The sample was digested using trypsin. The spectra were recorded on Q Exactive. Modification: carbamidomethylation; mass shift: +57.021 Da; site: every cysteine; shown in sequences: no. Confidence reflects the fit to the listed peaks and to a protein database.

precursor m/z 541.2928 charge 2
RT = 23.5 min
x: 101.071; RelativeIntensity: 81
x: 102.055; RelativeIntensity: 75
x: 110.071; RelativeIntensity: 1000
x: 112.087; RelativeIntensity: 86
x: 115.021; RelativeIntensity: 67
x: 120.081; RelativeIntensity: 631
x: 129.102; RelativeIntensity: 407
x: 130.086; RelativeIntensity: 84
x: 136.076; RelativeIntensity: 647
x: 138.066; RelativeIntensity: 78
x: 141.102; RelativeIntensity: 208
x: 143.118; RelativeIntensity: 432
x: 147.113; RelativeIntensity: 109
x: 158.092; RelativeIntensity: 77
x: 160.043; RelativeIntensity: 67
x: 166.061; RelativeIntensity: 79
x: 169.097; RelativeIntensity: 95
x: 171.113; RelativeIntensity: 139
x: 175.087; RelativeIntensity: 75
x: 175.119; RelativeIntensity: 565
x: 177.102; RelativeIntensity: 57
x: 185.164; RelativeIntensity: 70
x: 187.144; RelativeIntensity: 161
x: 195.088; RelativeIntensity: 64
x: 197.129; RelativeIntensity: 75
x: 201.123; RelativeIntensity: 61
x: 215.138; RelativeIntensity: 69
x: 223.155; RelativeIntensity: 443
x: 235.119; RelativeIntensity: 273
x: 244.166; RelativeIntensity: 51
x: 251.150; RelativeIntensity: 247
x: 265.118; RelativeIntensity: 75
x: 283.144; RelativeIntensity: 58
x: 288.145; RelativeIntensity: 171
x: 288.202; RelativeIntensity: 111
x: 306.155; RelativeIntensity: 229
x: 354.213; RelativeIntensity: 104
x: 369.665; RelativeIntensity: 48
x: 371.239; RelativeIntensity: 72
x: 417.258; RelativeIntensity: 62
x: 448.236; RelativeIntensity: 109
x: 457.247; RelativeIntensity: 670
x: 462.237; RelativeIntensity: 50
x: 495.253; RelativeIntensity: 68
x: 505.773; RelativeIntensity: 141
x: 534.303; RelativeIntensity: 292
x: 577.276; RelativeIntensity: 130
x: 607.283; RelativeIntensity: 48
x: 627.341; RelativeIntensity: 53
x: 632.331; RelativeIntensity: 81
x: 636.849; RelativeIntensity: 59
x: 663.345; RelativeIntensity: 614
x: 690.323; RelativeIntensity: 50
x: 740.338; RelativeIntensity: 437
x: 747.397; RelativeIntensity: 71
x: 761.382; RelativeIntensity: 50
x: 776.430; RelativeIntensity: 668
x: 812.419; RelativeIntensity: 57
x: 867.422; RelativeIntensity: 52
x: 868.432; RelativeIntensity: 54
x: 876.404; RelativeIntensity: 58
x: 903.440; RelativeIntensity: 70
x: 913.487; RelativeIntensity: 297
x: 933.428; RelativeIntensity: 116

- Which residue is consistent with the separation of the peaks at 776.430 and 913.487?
  The two peaks differ by 137.057; this matches histidine (H), residue mass 137.059.

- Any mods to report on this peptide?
  Modifications to report: none.

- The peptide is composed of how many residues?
  Residue count: 9.

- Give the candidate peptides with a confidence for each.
  APHIEYPVR (confidence 0.99)

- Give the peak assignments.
  m/z 102.055: imm(E)
m/z 110.071: imm(H)
m/z 112.087: imm(R-NH3)
m/z 136.076: imm(Y)
m/z 141.102: a2
m/z 158.092: y1-NH3
m/z 169.097: b2
m/z 175.119: y1
m/z 197.129: internal PV
m/z 223.155: internal HI-CO
m/z 235.119: internal PH
m/z 251.150: internal HI
m/z 288.145: b3-H2O
m/z 306.155: b3
m/z 354.213: y3-NH3
m/z 371.239: y3
m/z 457.247: y7^2+
m/z 505.773: y8^2+
m/z 534.303: y4
m/z 663.345: y5
m/z 776.430: y6
m/z 913.487: y7

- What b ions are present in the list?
  b2 and b3.

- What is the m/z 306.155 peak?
  Peak m/z 306.155 -> b3: the first 3 residues (APH), charge 1+.

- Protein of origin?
  Transmembrane 9 superfamily member (LOC104225595, A0A1U7W6T4, Nicotiana sylvestris), residues 490 to 498 (not unique: other genes encoding it, 3).

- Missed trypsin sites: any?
  The peptide contains none.